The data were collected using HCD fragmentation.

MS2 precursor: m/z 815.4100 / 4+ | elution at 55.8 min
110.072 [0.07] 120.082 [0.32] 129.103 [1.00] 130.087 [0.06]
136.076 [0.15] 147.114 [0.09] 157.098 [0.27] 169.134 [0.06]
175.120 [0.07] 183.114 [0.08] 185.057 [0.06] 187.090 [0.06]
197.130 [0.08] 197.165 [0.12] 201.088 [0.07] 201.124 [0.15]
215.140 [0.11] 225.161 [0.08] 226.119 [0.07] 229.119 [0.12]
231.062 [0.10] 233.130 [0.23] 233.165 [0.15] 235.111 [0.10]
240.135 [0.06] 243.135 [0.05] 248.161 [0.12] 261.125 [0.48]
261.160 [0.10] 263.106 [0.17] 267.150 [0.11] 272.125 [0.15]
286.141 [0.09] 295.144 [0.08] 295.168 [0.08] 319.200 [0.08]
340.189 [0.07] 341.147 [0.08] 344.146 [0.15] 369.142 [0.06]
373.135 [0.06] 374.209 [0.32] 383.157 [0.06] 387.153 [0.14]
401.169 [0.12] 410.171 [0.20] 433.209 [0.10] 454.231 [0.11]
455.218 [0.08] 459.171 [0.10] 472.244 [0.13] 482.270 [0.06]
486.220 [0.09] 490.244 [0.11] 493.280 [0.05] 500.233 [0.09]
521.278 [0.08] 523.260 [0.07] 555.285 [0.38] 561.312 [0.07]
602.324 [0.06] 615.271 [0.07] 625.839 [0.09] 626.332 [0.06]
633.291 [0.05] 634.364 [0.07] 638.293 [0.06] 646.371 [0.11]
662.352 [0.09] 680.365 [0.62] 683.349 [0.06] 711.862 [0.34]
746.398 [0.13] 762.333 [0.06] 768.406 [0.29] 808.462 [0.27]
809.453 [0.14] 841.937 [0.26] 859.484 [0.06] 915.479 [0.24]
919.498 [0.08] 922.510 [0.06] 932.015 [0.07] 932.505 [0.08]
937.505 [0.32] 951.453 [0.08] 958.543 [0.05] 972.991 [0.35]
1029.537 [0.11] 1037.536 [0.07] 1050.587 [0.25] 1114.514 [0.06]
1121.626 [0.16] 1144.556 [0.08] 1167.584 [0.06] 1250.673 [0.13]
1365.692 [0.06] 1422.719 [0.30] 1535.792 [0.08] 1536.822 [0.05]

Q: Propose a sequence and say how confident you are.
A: QRRVM[+15.9949]KGVDDLDFFIGDEAIEKPTYATK
Probability: 0.90
Not ruled out: none close

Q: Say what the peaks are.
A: 147.114 y1, 248.161 y2, 319.200 y3, 482.270 y4, 680.365 y6, 808.462 y7, 937.505 y8, 1050.587 y9, 1121.626 y10, 561.312 y10^2, 1250.673 y11, 625.839 y11^2, 1365.692 y12, 683.349 y12^2, 1422.719 y13, 711.862 y13^2, 1535.792 y14, 768.406 y14^2, 841.937 y15^2, 915.479 y16^2, 972.991 y17^2, 1029.537 y18^2, 1144.556 y20^2, 129.103 y1-18, 130.087 y1-17, 662.352 y6-18, 919.498 y8-18, 272.125 internal GVD, 286.141 internal IGD, 344.146 internal DDL, 373.135 internal GDEA, 387.153 internal GVDD, 410.171 internal DFF, 433.209 internal FIGD, 459.171 internal DDLD, 523.260 internal LDFF, 120.082 Imm-F, 136.076 Imm-Y

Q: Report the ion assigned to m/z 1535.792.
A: Identity of m/z 1535.792: y14 - the last 14 residues (IGDEAIEKPTYATK), charge 1+.

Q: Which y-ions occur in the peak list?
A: y1, y2, y3, y4, y6, y7, y8, y9, y10, y11, y12, y13, y14, y15, y16, y17, y18 and y20.

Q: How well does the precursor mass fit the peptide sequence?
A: Calc. m/z 815.4170, error -8.6 ppm.